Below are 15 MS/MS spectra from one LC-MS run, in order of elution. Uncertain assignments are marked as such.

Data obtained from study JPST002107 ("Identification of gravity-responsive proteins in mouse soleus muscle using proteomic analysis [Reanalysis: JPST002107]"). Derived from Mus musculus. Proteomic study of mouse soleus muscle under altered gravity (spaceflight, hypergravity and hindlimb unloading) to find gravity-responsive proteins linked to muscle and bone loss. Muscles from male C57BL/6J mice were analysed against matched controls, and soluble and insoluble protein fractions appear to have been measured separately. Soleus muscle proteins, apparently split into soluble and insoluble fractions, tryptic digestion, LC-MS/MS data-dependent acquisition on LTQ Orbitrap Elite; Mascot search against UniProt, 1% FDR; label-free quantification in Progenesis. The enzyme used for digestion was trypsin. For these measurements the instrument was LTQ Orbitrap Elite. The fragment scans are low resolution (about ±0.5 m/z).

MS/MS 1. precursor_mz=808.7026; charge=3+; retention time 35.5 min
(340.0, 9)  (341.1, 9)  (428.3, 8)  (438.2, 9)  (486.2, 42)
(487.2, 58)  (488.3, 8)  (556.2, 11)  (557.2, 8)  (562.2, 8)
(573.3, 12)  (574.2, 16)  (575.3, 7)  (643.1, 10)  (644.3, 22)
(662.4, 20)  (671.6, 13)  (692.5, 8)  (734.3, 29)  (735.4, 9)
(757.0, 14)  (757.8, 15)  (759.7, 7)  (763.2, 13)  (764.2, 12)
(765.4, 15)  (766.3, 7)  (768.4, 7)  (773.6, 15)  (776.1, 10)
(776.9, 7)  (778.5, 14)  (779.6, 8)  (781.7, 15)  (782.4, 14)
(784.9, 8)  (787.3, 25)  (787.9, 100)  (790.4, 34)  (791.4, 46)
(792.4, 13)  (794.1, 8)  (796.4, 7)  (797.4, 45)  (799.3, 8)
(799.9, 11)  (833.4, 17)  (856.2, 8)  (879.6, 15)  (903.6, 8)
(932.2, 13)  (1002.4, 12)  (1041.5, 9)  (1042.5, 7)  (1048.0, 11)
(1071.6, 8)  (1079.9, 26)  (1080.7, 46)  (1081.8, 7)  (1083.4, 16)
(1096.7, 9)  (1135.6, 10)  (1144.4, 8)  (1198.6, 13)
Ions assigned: none
Rank 1: unknown

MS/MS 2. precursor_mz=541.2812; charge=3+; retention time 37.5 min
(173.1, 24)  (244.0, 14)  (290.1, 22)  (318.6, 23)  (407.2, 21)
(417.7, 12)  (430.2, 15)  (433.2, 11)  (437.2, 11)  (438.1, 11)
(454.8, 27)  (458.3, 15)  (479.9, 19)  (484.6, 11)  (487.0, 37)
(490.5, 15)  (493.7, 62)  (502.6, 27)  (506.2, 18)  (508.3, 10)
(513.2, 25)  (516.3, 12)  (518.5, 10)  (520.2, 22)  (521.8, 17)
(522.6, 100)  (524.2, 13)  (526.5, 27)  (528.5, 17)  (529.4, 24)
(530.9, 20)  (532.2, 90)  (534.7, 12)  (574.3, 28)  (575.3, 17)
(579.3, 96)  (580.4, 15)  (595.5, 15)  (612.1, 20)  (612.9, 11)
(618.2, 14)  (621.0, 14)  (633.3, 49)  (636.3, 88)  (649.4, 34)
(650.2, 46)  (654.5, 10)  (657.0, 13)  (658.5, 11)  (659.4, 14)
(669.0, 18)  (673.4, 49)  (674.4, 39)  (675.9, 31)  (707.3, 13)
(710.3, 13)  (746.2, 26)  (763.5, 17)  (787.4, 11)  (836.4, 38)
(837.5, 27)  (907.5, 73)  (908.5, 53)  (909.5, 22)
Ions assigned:
y(5): 579.3
y(6) +A: 650.2
y(7) +L: 763.5
y(8) 2+ +A: 417.7
b(4): 574.3
b(8) 2+: 487.0
b(9) 2+ +A: 522.6
y(5) 13C: 580.4
Rank 1: M[+57.0215]QKEITALAPSTM[+15.9949]K
Confidence in the match: 0.15
Other possibilities: [+57.0215]-MQKEITALAPSTM[+15.9949]K, 0.10; MQK[+57.0215]EITALAPSTM[+15.9949]K, 0.05; MQKE[+57.0215]ITALAPSTM[+15.9949]K, 0.05
Too few site-determining ions to place the modification firmly.

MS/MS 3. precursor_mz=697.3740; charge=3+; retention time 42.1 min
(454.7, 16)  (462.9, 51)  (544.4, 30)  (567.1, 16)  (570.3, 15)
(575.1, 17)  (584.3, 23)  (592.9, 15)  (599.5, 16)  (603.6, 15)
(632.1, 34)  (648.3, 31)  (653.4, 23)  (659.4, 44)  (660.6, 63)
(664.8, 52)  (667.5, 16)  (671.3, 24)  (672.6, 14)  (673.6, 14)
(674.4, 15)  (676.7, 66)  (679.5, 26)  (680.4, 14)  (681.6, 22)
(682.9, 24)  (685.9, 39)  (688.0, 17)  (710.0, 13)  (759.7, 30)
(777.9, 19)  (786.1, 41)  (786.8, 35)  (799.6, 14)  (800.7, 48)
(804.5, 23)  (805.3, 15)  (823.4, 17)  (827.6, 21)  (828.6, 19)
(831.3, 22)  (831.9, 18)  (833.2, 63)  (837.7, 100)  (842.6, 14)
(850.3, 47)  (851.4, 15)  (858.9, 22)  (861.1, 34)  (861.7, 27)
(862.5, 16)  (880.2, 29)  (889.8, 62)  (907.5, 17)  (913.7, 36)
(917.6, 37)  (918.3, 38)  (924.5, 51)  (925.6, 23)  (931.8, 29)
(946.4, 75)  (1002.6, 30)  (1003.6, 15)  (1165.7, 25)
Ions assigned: none
Rank 1: unidentified

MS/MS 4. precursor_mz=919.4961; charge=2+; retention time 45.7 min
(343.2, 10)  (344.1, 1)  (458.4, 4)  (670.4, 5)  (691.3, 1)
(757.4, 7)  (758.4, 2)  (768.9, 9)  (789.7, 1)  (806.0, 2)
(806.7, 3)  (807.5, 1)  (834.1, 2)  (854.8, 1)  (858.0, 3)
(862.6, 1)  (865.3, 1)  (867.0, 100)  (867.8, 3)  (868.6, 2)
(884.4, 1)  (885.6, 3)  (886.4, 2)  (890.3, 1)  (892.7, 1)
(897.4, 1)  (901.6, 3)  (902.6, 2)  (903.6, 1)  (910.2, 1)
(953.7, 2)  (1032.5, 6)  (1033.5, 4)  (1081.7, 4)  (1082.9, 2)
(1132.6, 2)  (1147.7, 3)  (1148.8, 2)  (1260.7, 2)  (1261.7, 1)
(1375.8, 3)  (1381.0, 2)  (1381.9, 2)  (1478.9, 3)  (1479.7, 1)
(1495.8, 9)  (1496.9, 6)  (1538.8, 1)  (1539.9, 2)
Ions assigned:
y(9): 1081.7
y(12) +IGE: 1381.0
b(4): 458.4
b(7) +IGE: 757.4
b(7) 13C: 758.4
y(12) 13C: 1381.9
Rank 1: IMNVIGEPIDE[+57.0215]RGPIK
Confidence in the match: 0.25
Other possibilities: IMNVIGEPID[+57.0215]ERGPIK, 0.10
Too few site-determining ions to place the modification firmly.

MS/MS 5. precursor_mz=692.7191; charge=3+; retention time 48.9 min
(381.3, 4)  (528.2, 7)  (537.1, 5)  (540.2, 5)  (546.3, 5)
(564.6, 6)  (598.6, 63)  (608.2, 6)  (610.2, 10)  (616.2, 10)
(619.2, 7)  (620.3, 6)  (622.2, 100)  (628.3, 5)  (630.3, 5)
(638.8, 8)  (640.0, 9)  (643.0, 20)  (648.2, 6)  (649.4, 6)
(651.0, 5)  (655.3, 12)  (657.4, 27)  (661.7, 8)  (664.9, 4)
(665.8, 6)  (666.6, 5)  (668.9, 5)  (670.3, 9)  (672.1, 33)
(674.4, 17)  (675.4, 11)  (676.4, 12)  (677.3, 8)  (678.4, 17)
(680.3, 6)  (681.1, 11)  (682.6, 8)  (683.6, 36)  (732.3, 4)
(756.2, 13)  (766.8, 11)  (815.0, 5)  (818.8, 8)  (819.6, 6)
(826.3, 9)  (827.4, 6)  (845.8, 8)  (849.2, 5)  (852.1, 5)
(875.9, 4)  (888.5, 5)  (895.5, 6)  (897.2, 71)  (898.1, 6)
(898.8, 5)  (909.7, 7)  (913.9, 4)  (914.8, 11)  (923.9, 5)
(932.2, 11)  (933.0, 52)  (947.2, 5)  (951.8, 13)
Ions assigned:
y(7): 732.3
y(15) 2+: 756.2
y(18) 2+ +PGK: 897.2
y(18) 3+: 598.6
y(19) 2+ +A: 933.0
y(19) 3+: 622.2
y(20) 3+ +V: 655.3
b(4): 381.3
b(18) 2+: 852.1
b(20) 2+ +AK: 951.8
Rank 1: IVAPGKGILAADESTGSIAKR + a sodium ion in place of a proton (+21.982 Da) (site open)
Confidence in the match: 0.40

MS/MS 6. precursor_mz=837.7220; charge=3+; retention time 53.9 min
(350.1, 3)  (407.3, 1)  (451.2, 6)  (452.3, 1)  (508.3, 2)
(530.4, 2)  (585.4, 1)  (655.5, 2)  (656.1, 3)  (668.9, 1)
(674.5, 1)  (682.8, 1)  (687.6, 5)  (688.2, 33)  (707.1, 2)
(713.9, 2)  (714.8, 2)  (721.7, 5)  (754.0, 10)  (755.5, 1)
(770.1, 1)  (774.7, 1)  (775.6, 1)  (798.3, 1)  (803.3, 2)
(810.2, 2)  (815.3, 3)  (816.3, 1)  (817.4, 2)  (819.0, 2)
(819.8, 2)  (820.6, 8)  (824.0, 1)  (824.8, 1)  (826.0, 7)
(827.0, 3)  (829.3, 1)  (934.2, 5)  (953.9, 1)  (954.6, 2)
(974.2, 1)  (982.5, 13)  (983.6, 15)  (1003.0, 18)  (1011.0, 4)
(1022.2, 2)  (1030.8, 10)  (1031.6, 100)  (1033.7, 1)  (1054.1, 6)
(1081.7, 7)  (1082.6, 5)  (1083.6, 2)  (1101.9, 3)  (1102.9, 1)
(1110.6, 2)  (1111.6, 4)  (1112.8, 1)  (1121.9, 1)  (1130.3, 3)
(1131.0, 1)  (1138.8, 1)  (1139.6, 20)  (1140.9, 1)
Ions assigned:
y(15) 2+: 934.2
y(16) 2+ +P: 982.5
y(18) 2+ +TP: 1081.7
b(3) +SFD: 350.1
b(4) +T: 451.2
b(14) 2+: 826.0
b(4) 13C: 452.3
Rank 1: SFDTPPPPMDEKH[+57.0215]NYYTSISK
Confidence in the match: 0.25
Other possibilities: SFDTPPPPMDEK[+57.0215]HNYYTSISK, 0.15; SFDTPPPPMDE[+57.0215]KHNYYTSISK, 0.10; SFDTPPPPMDEKHNYYTSISK[+57.0215], 0.05
Too few site-determining ions to place the modification firmly.

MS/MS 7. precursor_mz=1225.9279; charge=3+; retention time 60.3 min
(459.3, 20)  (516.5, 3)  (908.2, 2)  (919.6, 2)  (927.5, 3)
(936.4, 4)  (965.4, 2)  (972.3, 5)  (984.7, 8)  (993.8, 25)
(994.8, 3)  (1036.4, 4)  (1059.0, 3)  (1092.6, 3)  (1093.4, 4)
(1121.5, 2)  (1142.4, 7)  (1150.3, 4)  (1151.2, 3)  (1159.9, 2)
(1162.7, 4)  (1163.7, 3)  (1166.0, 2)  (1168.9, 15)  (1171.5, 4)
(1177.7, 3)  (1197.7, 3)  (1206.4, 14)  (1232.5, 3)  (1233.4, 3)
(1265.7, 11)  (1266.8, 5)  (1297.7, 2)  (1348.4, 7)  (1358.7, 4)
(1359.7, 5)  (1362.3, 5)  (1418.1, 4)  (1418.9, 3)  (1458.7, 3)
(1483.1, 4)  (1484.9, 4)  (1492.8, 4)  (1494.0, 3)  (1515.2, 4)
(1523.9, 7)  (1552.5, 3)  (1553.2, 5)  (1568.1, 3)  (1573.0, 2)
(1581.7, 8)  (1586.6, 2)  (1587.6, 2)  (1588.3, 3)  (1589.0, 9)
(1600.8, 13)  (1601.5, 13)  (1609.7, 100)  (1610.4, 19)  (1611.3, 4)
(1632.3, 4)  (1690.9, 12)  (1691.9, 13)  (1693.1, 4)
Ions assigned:
y(5): 459.3
y(12): 1265.7
y(16): 1690.9
y(18) 2+ +HD: 972.3
y(20) 2+ +IK: 1092.6
y(21) 2+ +D: 1150.3
y(26) 2+: 1483.1
y(31) 3+: 1168.9
b(13): 1492.8
b(17) 2+: 993.8
b(20) 2+ +PSL: 1142.4
b(21) 2+ +Q: 1206.4
b(28) 2+: 1609.7
b(12)-H2O: 1359.7
b(14)-NH3: 1589.0
y(12) 13C: 1266.8
b(13) 13C: 1494.0
y(16) 13C: 1691.9
Rank 1: GDNQSPIELH[+57.0215]TKDIKHDPSLQPWSASYDPGSAK
Confidence in the match: 0.15
Other possibilities: GDNQSPIELHTK[+57.0215]DIKHDPSLQPWSASYDPGSAK, 0.10
Too few site-determining ions to place the modification firmly.

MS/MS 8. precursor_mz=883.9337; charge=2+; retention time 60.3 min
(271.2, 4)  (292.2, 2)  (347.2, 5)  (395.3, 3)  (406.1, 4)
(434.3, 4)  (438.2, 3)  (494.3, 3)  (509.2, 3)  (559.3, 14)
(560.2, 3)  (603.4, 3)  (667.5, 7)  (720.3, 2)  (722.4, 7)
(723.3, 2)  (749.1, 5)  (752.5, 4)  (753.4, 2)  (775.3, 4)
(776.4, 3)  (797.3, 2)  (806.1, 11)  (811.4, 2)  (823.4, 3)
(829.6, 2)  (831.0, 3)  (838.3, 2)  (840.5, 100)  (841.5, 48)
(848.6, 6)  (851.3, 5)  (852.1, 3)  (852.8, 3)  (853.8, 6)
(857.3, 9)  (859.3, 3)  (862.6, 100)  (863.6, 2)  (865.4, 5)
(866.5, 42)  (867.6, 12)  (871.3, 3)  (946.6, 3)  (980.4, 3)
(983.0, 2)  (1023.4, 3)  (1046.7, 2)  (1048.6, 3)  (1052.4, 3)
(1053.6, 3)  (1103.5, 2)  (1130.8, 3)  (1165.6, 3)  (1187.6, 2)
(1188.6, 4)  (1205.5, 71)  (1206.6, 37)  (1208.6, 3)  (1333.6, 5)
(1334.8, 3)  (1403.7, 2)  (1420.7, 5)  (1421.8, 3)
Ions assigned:
y(3) +LSK: 347.2
y(5) +PD: 559.3
y(6) +Y: 722.4
y(8) +EE: 980.4
y(10) +PQ: 1205.5
y(10) 2+: 603.4
y(11) +K: 1333.6
y(11) 2+: 667.5
y(13) 2+ +NY: 806.1
b(2) +[+43.0058]-LN: 271.2
b(3) +Y: 434.3
b(9): 1208.6
b(11) +PD: 1420.7
y(10)-H2O: 1187.6
y(10)-NH3: 1188.6
y(5) 13C: 560.2
y(6) 13C: 723.3
y(10) 13C: 1206.6
y(11) 13C: 1334.8
b(11) 13C: 1421.8
Rank 1: [+43.0058]-LNYKPQEEYPDLSK
Confidence in the match: 0.90
Intensity explained: 31%
Residues whose order the peaks leave open: P5-Q6, P10-D11, L12-K14

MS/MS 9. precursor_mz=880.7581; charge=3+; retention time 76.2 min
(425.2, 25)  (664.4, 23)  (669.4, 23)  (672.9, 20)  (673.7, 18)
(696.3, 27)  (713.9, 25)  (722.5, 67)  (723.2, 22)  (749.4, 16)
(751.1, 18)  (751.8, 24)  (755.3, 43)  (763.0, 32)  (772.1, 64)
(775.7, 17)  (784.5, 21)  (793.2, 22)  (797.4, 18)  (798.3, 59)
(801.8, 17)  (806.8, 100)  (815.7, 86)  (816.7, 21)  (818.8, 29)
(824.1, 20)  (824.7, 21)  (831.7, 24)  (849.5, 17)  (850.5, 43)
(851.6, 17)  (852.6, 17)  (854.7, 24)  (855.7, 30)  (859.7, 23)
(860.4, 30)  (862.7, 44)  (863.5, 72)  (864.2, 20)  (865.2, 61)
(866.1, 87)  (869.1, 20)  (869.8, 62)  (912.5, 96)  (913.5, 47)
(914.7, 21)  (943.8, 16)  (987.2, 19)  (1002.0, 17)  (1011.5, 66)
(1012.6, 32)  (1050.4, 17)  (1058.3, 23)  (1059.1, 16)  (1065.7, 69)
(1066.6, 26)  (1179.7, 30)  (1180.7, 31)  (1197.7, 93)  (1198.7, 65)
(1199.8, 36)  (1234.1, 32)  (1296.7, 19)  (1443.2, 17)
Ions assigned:
y(3) +HLR: 425.2
y(5) +ED: 669.4
y(6) +E: 798.3
y(7) +N: 912.5
y(8) +V: 1011.5
y(9) +W: 1197.7
y(10) +V: 1296.7
y(15) 2+: 943.8
y(17) 2+ +ND: 1058.3
y(18) 3+ +H: 751.8
b(6): 755.3
b(11) 2+: 672.9
b(12) 2+ +V: 722.5
b(13) 2+ +W: 815.7
b(14) 2+ +V: 865.2
b(20) 2+: 1234.1
y(7) 13C: 913.5
y(8) 13C: 1012.6
y(9) 13C: 1198.7
Rank 1: GIW[+31.9898]HNDNKSFLVWVNEEDHLR
Confidence in the match: 0.85
Intensity explained: 40%
Residues whose order the peaks leave open: G1-W3, N5-D6, N7-L11, E17-D18, H19-L20

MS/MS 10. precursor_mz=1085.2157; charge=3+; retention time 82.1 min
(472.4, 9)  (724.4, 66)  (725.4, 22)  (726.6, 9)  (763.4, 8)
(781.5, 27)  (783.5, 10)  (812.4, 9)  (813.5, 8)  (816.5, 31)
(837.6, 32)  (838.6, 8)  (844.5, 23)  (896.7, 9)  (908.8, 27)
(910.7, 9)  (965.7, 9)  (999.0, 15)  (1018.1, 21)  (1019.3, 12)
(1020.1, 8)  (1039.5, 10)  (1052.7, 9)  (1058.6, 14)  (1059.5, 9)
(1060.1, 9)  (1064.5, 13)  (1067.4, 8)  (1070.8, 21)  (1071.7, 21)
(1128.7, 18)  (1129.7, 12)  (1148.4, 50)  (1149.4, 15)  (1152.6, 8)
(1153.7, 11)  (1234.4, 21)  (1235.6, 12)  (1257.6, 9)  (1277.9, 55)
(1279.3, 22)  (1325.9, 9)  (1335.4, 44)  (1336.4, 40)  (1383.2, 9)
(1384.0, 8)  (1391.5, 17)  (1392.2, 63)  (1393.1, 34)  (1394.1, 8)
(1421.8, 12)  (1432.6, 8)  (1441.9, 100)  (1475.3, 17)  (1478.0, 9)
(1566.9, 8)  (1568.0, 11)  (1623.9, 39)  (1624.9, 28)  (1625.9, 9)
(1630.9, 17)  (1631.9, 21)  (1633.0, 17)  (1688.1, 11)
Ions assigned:
y(6): 724.4
y(7) +L: 837.6
y(9) +YA: 1071.7
y(10) +G: 1128.7
y(14): 1630.9
y(20) 2+: 1148.4
y(22) 2+ +GD: 1234.4
y(23) 2+ +S: 1277.9
y(24) 2+ +D: 1335.4
y(28) 3+: 1018.1
b(5): 472.4
b(9): 844.5
b(16): 1623.9
b(16) 2+: 812.4
y(26)-H2O 2+: 1432.6
y(29)-H2O 2+: 1568.0
b(18)-H2O 2+ or y(8): 908.8
b(19) 2+ or y(27) 3+: 999.0
y(6) 13C: 725.4
y(7) 13C: 838.6
y(10) 13C: 1129.7
b(16) 13C: 1624.9
y(14) 13C: 1631.9
Rank 1: TTGIVLDSGDGVTH[+57.0215]NVPIYEGYALPHAIMR
Confidence in the match: 0.35

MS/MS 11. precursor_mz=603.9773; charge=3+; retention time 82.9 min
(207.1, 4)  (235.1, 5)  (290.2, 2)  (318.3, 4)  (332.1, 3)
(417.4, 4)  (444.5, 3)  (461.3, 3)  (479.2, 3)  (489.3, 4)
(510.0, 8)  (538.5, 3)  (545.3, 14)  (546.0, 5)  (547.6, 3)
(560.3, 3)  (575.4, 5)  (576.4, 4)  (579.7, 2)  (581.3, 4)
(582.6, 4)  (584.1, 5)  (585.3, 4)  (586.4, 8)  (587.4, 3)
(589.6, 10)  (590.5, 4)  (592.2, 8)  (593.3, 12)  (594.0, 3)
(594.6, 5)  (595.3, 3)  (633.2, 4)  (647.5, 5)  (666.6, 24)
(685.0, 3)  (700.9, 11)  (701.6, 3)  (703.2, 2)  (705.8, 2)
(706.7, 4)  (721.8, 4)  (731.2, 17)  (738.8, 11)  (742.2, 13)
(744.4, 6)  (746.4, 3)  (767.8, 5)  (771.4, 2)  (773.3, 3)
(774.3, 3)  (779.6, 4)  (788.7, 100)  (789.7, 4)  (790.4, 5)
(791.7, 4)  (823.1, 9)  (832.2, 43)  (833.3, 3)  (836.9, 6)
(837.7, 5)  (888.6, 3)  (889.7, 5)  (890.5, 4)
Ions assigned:
y(10) 2+: 545.3
y(12) 2+ +EI: 666.6
y(13) 2+ +E: 731.2
y(14) 2+ +N[+0.9840]: 788.7
y(15) 2+ +S: 832.2
b(2) +FS: 235.1
b(4) +N[+0.9840]E: 479.2
y(15)-H2O 2+: 823.1
y(11)-H2O 2+ or y(11)-NH3 2+: 593.3
Rank 1: FSN[+0.9840]EEIAMATVTALRR
Confidence in the match: 0.90
Intensity explained: 48%
Residues whose order the peaks leave open: E5-I6, A7-R16

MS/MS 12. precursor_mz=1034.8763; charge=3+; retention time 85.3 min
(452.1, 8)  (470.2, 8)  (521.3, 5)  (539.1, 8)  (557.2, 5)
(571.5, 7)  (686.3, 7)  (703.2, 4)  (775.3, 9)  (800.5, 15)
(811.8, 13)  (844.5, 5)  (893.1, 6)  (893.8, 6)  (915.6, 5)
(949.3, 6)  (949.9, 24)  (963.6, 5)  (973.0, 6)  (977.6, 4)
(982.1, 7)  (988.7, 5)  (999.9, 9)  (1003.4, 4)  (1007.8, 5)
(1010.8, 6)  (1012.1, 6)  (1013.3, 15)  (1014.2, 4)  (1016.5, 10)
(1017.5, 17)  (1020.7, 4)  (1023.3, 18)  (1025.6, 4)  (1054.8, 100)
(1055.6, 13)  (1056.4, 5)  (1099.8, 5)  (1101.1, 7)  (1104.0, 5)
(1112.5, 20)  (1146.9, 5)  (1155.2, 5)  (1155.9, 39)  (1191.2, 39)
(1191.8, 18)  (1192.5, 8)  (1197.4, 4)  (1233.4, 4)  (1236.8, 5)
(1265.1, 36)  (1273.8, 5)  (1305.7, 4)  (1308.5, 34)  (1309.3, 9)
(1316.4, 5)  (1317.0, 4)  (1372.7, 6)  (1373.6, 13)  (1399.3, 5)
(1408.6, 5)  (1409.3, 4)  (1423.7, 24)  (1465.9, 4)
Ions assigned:
y(5): 571.5
y(7) +TK: 800.5
y(8) +D: 915.6
y(14): 1465.9
y(15) 2+ +R: 811.8
y(16) 2+ +Y: 893.1
y(17) 2+ +L: 949.9
y(19) 2+ +PI: 1054.8
y(20) 2+ +D: 1112.5
y(21) 2+ +S: 1155.9
y(22) 2+ +A: 1191.2
y(23) 2+ +F: 1265.1
y(24) 2+ +S: 1308.5
y(25) 2+ +E: 1372.7
y(26) 2+ +T: 1423.7
b(4)-H2O: 470.2
b(5)-H2O: 557.2
b(7)-H2O: 775.3
Rank 1: E[+57.0215]ATESFASDPILYRPVAVALDTKGPEIR
Confidence in the match: 0.35
Other possibilities: [+57.0215]-EATESFASDPILYRPVAVALDTKGPEIR, 0.35
Too few site-determining ions to place the modification firmly.

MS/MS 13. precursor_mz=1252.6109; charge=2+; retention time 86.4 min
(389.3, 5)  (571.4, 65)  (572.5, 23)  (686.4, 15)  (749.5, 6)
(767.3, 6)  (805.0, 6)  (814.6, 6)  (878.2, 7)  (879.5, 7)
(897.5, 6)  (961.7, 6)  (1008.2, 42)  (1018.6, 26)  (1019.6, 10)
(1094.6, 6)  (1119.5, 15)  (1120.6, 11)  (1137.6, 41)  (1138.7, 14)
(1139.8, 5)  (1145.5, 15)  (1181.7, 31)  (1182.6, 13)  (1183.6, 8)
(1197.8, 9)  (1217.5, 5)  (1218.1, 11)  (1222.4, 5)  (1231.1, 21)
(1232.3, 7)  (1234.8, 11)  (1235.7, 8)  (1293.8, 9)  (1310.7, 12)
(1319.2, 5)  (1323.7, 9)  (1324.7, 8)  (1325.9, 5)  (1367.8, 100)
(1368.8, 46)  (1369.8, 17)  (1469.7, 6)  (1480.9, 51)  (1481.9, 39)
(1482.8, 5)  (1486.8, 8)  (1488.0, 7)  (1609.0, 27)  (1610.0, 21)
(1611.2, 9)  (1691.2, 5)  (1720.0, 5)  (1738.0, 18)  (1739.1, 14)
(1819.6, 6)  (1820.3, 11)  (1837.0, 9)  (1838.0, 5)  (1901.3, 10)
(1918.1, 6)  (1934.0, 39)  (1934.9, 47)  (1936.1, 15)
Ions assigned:
y(5): 571.4
y(6) +N[+0.9840]: 686.4
y(7) +Q: 814.6
y(8) +F: 961.7
y(9) +G: 1018.6
y(10) +Y: 1181.7
y(11) +E: 1310.7
y(12) +G: 1367.8
y(13) +L: 1480.9
y(14) +K: 1609.0
y(14) 2+: 805.0
y(15) +E: 1738.0
y(19) 2+: 1145.5
b(6): 767.3
b(9) +EKL: 1137.6
b(11) +GE: 1323.7
b(12) +Y: 1486.8
b(16): 1934.0
y(11)-NH3: 1293.8
y(15)-H2O: 1720.0
b(6)-H2O: 749.5
b(7)-NH3: 879.5
b(9)-H2O: 1119.5
b(12)-NH3: 1469.7
y(5) 13C: 572.5
y(9) 13C: 1019.6
b(9) 13C: 1138.7
y(10) 13C: 1182.6
b(11) 13C: 1324.7
y(12) 13C: 1368.8
y(13) 13C: 1481.9
y(14) 13C: 1610.0
y(15) 13C: 1739.1
b(16) 13C: 1934.9
Rank 1: TNC[+57.0215]DLYEKLGEYGFQN[+0.9840]AILVR
Confidence in the match: 0.98
Intensity explained: 73%
Residues whose order the peaks leave open: T1-N2, C3-Y6, A17-R21

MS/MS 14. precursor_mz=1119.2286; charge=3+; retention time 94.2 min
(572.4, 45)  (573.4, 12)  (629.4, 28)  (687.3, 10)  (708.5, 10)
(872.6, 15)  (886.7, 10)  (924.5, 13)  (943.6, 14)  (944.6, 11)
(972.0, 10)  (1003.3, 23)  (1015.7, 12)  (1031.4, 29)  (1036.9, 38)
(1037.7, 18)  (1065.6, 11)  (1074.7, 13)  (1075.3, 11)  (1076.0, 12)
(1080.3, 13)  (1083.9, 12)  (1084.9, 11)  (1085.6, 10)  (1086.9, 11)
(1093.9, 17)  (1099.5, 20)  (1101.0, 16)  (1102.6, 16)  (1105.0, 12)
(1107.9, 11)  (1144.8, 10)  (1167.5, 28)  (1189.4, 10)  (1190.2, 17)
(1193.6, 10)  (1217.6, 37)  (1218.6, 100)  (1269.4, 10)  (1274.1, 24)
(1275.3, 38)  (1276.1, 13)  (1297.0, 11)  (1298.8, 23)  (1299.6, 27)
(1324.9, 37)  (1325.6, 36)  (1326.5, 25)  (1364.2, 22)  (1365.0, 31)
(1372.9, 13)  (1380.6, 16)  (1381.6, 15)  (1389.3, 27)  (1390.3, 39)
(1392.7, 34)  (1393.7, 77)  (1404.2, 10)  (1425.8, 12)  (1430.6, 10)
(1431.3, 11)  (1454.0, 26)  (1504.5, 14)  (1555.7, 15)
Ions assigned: none
Rank 1: no confident match

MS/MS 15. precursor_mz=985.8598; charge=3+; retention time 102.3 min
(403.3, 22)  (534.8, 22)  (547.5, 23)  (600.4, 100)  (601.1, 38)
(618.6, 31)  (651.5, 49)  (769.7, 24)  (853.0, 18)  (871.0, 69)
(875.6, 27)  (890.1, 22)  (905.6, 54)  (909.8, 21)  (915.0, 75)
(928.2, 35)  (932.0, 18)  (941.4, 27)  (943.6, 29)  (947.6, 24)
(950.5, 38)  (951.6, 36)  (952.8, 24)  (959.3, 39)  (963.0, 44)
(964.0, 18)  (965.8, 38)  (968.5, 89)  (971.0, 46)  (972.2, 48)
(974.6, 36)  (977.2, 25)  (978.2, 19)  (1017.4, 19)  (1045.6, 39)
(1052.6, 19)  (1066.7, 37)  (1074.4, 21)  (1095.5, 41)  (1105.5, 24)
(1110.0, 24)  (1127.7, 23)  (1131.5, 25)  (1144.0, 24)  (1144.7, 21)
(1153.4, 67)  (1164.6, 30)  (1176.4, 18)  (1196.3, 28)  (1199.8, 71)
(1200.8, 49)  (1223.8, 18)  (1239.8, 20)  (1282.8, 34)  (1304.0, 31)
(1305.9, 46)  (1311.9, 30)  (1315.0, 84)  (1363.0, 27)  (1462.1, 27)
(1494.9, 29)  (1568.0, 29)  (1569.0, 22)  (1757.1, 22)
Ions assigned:
y(5): 547.5
y(6) +A: 618.6
y(9) +DQL: 974.6
y(11) +PQ: 1199.8
y(16) 2+: 915.0
y(17) 2+ +T: 965.8
y(18) 2+ +C[+57.0215]: 1045.6
y(19) 2+ +Q: 1110.0
y(20) 2+ +S: 1153.4
y(23) 2+ +PLI: 1315.0
b(6): 651.5
b(10): 1127.7
b(13) +PK[+43.0058]V: 1494.9
b(15) +DF: 1757.1
b(24) 2+: 1363.0
b(21)-H2O 2+: 1196.3
y(11) 2+ or y(6)-H2O: 600.4
y(11) 13C: 1200.8
Rank 1: TIIPLISQC[+57.0215]TPK[+43.0058]VDFPQDQLATLTGR
Confidence in the match: 0.80